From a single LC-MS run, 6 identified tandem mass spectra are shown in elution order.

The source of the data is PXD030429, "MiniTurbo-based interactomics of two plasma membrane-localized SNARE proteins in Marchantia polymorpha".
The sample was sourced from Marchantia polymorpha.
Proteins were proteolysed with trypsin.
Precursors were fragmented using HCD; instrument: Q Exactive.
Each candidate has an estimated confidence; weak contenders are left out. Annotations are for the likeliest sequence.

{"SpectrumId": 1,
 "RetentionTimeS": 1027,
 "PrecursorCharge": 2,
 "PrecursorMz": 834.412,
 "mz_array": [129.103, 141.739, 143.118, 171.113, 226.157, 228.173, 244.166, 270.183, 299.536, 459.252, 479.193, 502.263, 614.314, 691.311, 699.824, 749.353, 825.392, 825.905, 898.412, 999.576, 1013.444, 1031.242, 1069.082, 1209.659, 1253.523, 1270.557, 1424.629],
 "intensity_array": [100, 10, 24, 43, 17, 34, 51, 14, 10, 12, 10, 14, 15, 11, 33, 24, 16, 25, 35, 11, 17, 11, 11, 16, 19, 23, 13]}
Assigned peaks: 129.10: y1-H2O; 143.12: a2; 171.11: b2; 226.16: y2-H2O; 228.17: internal VK; 244.17: y2; 270.18: b3; 502.26: y5; 691.31: y13-NH3^2+; 699.82: y13^2+; 749.35: y14^2+; 825.39: precursor-H2O^2+; 825.91: precursor-NH3^2+; 898.41: y9; 1013.44: y10; 1253.52: y12-NH3; 1270.56: y12
Ranked matches:
1. AVVKQEN(deam)GAHMNGSPK (confidence 0.90)
Measured neutral mass: 1666.809 Da

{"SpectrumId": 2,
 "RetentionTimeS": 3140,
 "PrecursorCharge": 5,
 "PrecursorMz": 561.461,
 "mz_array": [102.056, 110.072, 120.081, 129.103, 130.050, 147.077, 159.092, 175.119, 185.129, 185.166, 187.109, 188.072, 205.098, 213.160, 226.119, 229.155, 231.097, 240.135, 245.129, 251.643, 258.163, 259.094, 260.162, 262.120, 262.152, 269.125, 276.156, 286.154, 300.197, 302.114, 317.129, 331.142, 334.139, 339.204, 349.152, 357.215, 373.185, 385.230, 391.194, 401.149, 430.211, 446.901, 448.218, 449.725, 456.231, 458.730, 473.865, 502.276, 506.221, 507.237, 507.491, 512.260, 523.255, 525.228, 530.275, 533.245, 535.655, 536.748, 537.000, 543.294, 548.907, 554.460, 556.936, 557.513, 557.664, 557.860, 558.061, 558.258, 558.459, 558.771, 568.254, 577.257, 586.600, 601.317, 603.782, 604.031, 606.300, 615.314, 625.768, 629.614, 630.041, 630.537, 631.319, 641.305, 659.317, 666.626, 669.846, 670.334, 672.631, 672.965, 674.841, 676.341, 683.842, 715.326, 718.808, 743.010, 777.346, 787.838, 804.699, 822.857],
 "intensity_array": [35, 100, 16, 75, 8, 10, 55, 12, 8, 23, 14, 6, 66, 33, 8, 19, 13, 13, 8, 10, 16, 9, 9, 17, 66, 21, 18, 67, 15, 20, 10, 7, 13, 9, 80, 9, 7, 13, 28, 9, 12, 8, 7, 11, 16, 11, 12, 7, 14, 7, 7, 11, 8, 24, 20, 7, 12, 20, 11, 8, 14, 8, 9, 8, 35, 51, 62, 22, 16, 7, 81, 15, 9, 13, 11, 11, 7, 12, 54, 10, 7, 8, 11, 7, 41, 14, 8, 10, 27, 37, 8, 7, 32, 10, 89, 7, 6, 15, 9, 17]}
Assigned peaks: 102.06: a1; 110.07: imm H; 120.08: imm F; 159.09: imm W; 175.12: y1; 185.13: internal IA; 231.10: internal EE-CO; 245.13: y2-NH3; 259.09: internal EE; 262.15: y2; 269.13: b2-NH3; 286.15: b2; 302.11: internal WD; 373.19: y3-H2O; 391.19: y3; 449.73: b7-H2O^2+; 456.23: b11^3+; 458.73: b7^2+; 502.28: a4; 506.22: y4; 512.26: b4-H2O; 523.26: b8^2+; 525.23: y13^3+; 530.28: b4; 548.91: y14^3+; 557.66: precursor-H2O^5+; 557.86: precursor-NH3^5+; 558.06: precursor-NH3^5+ isotope; 558.26: precursor-NH3^5+ 2nd isotope; 558.46: precursor-NH3^5+ 3rd isotope; 568.25: y10^2+; 577.26: y5; 586.60: y15^3+; 615.31: b10^2+; 625.77: y11^2+; 629.61: y16^3+; 631.32: a5; 641.31: b5-H2O; 659.32: b5; 672.63: y17^3+; 672.97: y17^3+ isotope; 674.84: b11-H2O^2+; 683.84: b11^2+; 715.33: y18^3+; 718.81: y12^2+; 777.35: y7; 804.70: b20^3+; 822.86: y14^2+
Ranked matches:
1. ERPFEKEEIAHWDSRDAEADESR with an M+1 precursor (confidence 0.99)
Measured neutral mass: 2802.269 Da (M+1 peak)

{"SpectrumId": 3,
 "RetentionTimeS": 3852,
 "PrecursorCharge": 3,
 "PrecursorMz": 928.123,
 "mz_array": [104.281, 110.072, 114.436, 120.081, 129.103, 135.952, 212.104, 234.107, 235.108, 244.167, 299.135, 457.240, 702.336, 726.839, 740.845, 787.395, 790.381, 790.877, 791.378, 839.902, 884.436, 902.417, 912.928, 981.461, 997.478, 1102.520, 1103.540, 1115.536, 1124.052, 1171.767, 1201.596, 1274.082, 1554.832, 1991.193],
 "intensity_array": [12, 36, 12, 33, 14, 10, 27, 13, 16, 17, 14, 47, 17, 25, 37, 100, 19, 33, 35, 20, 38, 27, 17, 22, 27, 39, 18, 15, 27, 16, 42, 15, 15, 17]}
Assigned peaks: 110.07: imm H; 120.08: imm F; 129.10: y1-H2O; 235.11: b2; 244.17: y2; 299.14: internal NSP; 702.34: b7-H2O; 740.85: b14^2+; 787.40: y8; 790.38: b15^2+; 790.88: b15^2+ isotope; 791.38: b15^2+ 2nd isotope; 839.90: b16^2+; 902.42: y9; 912.93: y18^2+; 981.46: y19^2+; 997.48: b19^2+; 1102.52: y11; 1115.54: y22-NH3^2+; 1124.05: y22^2+; 1201.60: y12
Ranked matches:
1. FSGELSVVHSDGQHVVTVDPSTGNSPK with an M+2 precursor (confidence 0.90)
Measured neutral mass: 2781.347 Da (M+2 peak)

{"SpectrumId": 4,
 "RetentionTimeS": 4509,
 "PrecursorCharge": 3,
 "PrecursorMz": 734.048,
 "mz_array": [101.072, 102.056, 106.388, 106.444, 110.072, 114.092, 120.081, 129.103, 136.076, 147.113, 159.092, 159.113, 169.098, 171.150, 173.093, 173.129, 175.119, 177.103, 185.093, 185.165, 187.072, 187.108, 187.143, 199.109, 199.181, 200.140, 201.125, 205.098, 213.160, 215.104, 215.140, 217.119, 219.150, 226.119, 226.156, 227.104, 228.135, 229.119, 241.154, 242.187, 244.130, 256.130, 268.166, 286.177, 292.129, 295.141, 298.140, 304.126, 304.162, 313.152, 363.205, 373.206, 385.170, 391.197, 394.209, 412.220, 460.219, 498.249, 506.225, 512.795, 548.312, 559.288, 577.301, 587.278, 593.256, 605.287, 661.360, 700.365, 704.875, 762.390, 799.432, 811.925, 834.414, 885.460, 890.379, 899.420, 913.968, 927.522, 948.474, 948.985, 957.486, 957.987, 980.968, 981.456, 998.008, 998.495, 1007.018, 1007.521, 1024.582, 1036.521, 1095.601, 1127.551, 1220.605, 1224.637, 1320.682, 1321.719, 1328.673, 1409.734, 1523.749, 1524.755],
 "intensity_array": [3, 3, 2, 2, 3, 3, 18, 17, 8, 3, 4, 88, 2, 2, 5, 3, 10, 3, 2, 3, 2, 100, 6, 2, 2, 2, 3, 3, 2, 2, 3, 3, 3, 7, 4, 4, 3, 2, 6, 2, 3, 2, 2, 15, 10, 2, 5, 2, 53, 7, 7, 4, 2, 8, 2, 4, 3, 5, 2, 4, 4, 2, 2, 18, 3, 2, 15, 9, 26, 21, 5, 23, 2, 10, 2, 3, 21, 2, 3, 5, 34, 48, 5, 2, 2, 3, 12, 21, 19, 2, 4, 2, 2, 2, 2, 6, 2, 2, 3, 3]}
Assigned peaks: 102.06: imm E; 120.08: imm F; 159.11: a2; 169.10: b2-H2O; 175.12: y1; 177.10: internal GF-CO; 185.09: internal SP; 185.17: internal VL-CO; 187.07: internal AD; 187.11: b2; 199.11: internal PE-CO; 205.10: internal GF; 213.16: internal VL; 215.10: internal VD; 226.12: internal VSG-H2O; 226.16: internal PK; 227.10: internal PE; 244.13: internal VSG; 268.17: b3-H2O; 286.18: b3; 292.13: internal SGF; 298.14: internal PEA; 304.16: y2; 373.21: b4; 385.17: internal SPEA; 391.20: internal VSGF; 412.22: b5-H2O; 512.80: y9^2+; 548.31: y10^2+; 559.29: b6-H2O; 577.30: b6; 587.28: y5; 661.36: y12^2+; 700.37: y6; 704.88: y13^2+; 762.39: y14^2+; 799.43: y7; 811.93: y15^2+; 885.46: y16^2+; 913.97: y17^2+; 927.52: y8; 957.49: y18^2+; 957.99: y18^2+ isotope; 998.01: y19-H2O^2+; 998.50: y19-NH3^2+; 1007.02: y19^2+; 1007.52: y19^2+ isotope; 1024.58: y9; 1321.72: y12
Ranked matches:
1. SVVSGFVDSPEAPKVLPADER with an M+1 precursor (confidence 0.99)
Measured neutral mass: 2199.122 Da (M+1 peak)

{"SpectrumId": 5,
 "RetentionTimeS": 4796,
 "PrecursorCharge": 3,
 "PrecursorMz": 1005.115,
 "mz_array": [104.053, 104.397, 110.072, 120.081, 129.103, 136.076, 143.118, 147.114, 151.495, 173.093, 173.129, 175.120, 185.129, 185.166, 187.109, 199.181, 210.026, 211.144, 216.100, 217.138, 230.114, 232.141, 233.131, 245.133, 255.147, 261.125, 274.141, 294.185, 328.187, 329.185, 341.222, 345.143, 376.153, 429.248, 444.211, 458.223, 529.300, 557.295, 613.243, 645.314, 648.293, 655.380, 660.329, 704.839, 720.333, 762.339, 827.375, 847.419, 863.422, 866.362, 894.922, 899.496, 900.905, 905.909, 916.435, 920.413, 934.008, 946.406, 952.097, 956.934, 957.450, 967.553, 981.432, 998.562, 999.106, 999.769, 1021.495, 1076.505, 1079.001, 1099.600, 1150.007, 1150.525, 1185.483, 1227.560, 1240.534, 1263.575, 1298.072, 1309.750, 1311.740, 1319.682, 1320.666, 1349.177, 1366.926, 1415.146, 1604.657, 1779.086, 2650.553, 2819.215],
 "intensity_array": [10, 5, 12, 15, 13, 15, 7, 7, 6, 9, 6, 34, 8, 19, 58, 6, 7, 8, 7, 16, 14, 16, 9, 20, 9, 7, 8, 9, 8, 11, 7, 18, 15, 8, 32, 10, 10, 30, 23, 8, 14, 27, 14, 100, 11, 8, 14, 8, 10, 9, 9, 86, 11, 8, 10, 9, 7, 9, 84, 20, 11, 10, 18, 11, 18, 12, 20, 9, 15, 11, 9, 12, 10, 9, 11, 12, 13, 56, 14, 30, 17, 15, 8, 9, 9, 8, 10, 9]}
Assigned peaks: 120.08: imm F; 136.08: imm Y; 175.12: y1; 376.15: internal PYD; 613.24: y4; 648.29: y11^2+; 704.84: y12^2+; 762.34: y13^2+; 827.38: y14-NH3^2+; 956.93: y16^2+; 957.45: b16^2+; 999.11: precursor-NH3^3+; 1604.66: b13
Ranked matches:
1. ASPYDC(cam)YDKLEFDIPVGTRGDC(cam)YDR with an M+1 precursor (confidence 0.90)
Measured neutral mass: 3012.323 Da (M+1 peak)

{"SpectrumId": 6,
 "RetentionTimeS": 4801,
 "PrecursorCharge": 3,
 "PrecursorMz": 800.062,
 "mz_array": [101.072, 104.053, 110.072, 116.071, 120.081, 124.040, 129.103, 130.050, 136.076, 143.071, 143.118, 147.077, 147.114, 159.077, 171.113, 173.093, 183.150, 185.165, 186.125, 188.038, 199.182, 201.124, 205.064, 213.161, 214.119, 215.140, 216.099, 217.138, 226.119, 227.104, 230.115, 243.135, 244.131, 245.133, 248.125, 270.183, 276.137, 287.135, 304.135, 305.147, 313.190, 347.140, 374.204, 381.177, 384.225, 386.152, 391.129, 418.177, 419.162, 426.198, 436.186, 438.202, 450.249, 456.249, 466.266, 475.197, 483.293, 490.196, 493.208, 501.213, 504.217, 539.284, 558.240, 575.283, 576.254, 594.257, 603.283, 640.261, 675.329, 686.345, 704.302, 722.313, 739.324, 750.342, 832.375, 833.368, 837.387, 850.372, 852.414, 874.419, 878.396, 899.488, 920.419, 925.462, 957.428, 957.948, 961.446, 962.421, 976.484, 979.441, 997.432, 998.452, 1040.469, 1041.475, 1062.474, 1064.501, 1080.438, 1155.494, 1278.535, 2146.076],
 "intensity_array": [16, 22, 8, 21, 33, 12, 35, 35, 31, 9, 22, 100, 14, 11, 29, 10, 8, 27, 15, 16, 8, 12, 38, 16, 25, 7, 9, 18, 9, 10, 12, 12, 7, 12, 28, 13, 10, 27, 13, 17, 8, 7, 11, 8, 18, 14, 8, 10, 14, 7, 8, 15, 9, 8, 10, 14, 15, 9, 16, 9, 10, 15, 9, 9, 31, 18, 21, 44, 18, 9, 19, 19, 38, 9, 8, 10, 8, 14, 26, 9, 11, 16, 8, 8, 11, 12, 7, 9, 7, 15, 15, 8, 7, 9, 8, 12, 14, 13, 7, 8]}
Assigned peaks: 104.05: imm M; 129.10: y1-H2O; 143.12: a2; 147.11: y1; 171.11: b2; 270.18: b3; 276.14: y2-H2O; 313.19: internal VNV; 374.20: y4-CH4SO; 381.18: y3; 384.23: b4; 438.20: y4; 456.25: internal NVIE; 466.27: b5-NH3; 483.29: b5; 640.26: y6; 675.33: y7-CH4SO; 722.31: y7-NH3; 739.32: y7; 852.41: y8; 957.43: y18^2+; 976.48: y10-CH4SO; 998.45: y19-NH3^2+; 1040.47: y10; 1041.48: y10 isotope; 1155.49: y11
Ranked matches:
1. GLVNVIESKDSVDGMLVSDGSM(ox)K with an M+2 precursor (confidence 0.99)
Measured neutral mass: 2397.164 Da (M+2 peak)